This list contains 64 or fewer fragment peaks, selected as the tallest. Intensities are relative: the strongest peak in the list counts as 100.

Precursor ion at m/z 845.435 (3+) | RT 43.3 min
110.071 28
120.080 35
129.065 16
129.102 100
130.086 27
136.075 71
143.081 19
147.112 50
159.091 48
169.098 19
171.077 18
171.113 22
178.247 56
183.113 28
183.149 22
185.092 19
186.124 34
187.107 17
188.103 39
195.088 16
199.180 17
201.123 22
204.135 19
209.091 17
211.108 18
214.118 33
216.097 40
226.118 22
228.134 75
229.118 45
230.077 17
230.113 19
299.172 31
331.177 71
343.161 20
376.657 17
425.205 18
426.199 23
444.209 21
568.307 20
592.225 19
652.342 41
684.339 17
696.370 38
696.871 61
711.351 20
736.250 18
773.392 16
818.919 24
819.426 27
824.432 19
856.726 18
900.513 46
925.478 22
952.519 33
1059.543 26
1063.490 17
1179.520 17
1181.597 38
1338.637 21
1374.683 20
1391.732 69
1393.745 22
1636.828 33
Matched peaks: 120.080 imm. F, 129.102 y1-H2O+, 130.086 y1-NH3+, 147.112 y1+, 159.091 imm. W, 201.123 a2+, 211.108 b2-H2O+, 229.118 b2+, 331.177 y2-H2O+, 343.161 b3+, 426.199 b4-H2O+, 444.209 b4+, 568.307 internal PLNDK, 696.370 y11++, 696.871 y11++ M+1, 711.351 y5+, 818.919 y14++, 819.426 y14++ M+1, 824.432 y6+, 925.478 y16++, 952.519 y7+, 1181.597 y9+, 1391.732 y11+, 1636.828 y14+
ID: LDNTQLNVSGTPLNDKLNTFW[Oxidation]K (confidence 75%)

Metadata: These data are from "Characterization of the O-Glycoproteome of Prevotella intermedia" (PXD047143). The sample derives from Prevotella intermedia ATCC 25611 = DSM 20706. Sample details: strain: ATCC 25611. The protease here was trypsin. The mass spectrometer was Orbitrap Fusion Lumos.